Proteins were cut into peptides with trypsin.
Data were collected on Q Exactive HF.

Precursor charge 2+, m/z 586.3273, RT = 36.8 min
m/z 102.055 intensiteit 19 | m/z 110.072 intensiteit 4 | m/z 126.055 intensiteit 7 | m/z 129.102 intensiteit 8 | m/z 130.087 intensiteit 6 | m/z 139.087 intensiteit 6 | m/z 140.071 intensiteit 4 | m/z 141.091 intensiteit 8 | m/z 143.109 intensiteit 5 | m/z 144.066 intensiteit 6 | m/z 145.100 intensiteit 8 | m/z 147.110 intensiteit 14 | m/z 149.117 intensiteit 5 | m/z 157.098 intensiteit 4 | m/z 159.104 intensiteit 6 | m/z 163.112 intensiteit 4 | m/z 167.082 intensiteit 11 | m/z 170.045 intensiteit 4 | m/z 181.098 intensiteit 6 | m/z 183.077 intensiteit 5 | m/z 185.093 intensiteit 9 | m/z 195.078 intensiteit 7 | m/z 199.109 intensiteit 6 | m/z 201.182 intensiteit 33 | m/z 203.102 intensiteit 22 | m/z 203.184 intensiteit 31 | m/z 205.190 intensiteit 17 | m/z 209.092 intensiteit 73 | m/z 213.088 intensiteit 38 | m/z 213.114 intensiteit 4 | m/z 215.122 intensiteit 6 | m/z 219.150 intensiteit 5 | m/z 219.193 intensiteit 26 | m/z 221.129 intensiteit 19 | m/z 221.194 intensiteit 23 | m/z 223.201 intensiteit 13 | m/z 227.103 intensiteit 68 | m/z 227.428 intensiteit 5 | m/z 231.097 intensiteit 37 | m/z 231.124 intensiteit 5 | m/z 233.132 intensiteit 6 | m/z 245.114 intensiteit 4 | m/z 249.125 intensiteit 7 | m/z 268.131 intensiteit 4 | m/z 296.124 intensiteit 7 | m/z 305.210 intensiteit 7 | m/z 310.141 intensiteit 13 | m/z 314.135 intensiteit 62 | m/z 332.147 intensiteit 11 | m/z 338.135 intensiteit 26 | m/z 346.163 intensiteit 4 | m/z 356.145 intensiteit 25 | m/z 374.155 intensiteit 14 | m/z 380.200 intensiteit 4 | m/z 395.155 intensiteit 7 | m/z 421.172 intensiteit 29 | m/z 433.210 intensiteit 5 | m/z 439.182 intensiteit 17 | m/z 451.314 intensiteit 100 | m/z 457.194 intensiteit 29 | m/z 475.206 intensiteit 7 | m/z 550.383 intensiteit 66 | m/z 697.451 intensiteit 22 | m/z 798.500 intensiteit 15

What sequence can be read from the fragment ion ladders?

Given a precursor m/z of 586.3273 and a charge of 2+, the neutral mass equals 1170.640 Da.

y ladder, starting at 19.018 for water plus a proton, read from the C-terminus:
y1 451.314: +432.296 = K(+304.21)
y2 550.383: +99.069 = V
y3 697.451: +147.068 = F
y4 798.500: +101.049 = T
MH+ - last y ion: 373.15 = an unread stretch

Reading from the N-terminal end, the b series starts at a proton (1.007):
b1 144.066: +143.059 = T with the terminal +42.01
b2 245.114: +101.048 = T
b3 374.155: +129.041 = E
b4 475.206: +101.051 = T
End of the b ladder to MH+ - H2O: 678.43 = an unread stretch

Match: (ac)-TTETFVK(itraq8), calculated mass 1170.644 Da.

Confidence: confident
What each peak is: 451.314 is y1, 550.383 is y2, 697.451 is y3, 798.500 is y4, 144.066 is b1, 245.114 is b2, 374.155 is b3, 475.206 is b4, 227.103 is b2-H2O, 356.145 is b3-H2O, 457.194 is b4-H2O, 346.163 is a3, 314.135 is TET-H2O internal, 332.147 is TET internal, 102.055 is immonium E, 305.210 is whole tag